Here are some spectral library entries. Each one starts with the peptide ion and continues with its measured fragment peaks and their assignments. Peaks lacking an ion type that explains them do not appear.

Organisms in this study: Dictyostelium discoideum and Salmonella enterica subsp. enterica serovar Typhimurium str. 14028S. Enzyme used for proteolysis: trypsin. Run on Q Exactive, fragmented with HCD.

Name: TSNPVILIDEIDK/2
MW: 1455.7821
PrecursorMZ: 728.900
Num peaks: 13
102.055 28 immonium E
129.102 91 y1-H2O
130.086 38 y1-NH3
147.112 95 y1
189.086 24 b2
310.212 29 int(PVI)
471.244 29 int(LIDE)
577.829 13 y10 2+
619.287 36 y5
732.375 45 y6
845.456 100 y7
958.546 67 y8
1154.661 79 y10
Confidence: 0.98